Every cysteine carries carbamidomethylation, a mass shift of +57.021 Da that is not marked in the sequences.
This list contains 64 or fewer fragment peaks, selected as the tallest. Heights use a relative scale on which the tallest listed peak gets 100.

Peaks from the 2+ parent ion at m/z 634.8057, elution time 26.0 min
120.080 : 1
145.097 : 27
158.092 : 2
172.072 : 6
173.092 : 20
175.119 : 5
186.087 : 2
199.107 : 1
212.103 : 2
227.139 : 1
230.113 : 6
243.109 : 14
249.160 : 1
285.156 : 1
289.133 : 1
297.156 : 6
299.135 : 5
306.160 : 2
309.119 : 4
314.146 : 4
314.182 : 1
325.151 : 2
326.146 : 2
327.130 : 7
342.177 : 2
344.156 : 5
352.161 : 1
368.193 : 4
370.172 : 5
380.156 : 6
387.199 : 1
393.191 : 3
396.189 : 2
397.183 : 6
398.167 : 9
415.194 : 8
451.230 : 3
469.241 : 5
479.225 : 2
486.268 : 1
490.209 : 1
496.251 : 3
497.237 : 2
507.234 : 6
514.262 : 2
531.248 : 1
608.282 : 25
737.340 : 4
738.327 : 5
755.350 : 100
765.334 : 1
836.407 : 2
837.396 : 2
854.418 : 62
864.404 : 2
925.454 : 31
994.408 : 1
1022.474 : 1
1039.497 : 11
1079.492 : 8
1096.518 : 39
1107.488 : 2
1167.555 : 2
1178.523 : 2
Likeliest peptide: TAGNAVFTNSMR
Match probability: 99%
Could also be: none
Mods: none
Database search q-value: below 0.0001
Measured neutral mass: 1267.597 Da
Residues the ladder does not order: none
Marked peaks: Imm-F 120.080; a2 145.097; y1-NH3 158.092; internal GN 172.072; b2 173.092; y1 175.119; internal NA 186.087; b3-H2O 212.103; b3 230.113; internal AGN 243.109; internal NAV 285.156; y2-NH3 289.133; y2 306.160; internal AGNA 314.146; b4-H2O 326.146; b4-NH3 327.130; internal GNAV 342.177; b4 344.156; a5 387.199; y3 393.191; b5-H2O 397.183; b5-NH3 398.167; b5 415.194; a6 486.268; y4-NH3 490.209; b6-H2O 496.251; b6-NH3 497.237; y4 507.234; b6 514.262; y5 608.282; y6-H2O 737.340; y6-NH3 738.327; y6 755.350; y7-H2O 836.407; y7-NH3 837.396; y7 854.418; y8 925.454; y9-NH3 1022.474; y9 1039.497; y10-NH3 1079.492; y10 1096.518; y11 1167.555

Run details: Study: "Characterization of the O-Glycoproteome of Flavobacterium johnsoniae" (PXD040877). Organism: Flavobacterium johnsoniae UW101. Conditions of this sample: strain: UW101; extract: SDS-PAGE gel bands, trypsin digest. Protein cleavage by trypsin. Run on Orbitrap Fusion Lumos.